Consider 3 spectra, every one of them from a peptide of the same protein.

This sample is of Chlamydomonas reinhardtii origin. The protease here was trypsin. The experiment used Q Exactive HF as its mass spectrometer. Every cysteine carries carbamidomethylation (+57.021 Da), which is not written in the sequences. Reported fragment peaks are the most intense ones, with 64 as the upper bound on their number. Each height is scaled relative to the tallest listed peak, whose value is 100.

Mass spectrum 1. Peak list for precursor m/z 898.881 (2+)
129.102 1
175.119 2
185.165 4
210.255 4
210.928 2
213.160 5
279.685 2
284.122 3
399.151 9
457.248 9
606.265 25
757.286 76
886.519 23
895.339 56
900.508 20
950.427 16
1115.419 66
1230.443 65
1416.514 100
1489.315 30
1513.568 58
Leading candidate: VLAPGEDGYCEPSCSR
Confidence: confident, 99%
Competing matches: -
Peaks accounted for: 175.119 is y1, 185.165 is a2, 213.160 is b2, 284.122 is internal PGE, 399.151 is internal PGED, 606.265 is y5, 757.286 is y13^2, 895.339 is y7, 1115.419 is y9, 1230.443 is y10, 1416.514 is y12, 1513.568 is y13

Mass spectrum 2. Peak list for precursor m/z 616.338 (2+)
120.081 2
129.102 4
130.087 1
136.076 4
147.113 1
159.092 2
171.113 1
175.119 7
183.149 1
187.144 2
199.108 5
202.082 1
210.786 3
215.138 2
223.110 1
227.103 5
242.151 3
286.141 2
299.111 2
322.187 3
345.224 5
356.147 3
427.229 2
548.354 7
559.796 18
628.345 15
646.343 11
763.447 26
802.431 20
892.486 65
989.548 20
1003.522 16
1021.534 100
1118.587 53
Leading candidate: IPEESQLIFR
Confidence: confident, 99%
Competing matches: -
Peaks accounted for: 120.081 is imm. F, 175.119 is y1, 183.149 is a2, 199.108 is internal PE-CO, 227.103 is internal PE, 242.151 is internal QL, 322.187 is y2, 356.147 is internal PEE, 548.354 is y4, 559.796 is y9^2, 763.447 is y6, 892.486 is y7, 1003.522 is y8-H2O, 1021.534 is y8, 1118.587 is y9

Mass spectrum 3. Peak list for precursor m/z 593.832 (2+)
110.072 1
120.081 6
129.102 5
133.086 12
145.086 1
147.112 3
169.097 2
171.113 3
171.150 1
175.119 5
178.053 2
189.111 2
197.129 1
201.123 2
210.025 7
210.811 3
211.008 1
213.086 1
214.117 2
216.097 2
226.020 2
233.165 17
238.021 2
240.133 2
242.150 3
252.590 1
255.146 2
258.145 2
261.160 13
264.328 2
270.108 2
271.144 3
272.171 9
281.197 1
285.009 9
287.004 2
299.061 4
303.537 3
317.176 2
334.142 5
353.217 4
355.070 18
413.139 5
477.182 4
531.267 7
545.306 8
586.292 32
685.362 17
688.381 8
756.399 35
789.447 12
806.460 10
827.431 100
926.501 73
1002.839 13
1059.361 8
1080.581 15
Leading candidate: FLVAAVGQEPR
Confidence: confident, 99%
Competing matches: -
Peaks accounted for: 120.081 is imm. F, 171.113 is internal VA, 175.119 is y1, 233.165 is a2, 242.150 is internal VAA, 255.146 is y2-NH3, 261.160 is b2, 272.171 is y2, 586.292 is y5, 685.362 is y6, 756.399 is y7, 827.431 is y8, 926.501 is y9

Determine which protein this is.
Uncharacterized protein (CHLRE_06g278175v5, A0A2K3DP18).

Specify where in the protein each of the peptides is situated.
VLAPGEDGYCEPSCSR (146-161), IPEESQLIFR (299-308), FLVAAVGQEPR (447-457).

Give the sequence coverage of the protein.
8%, that is 37 of 481 residues.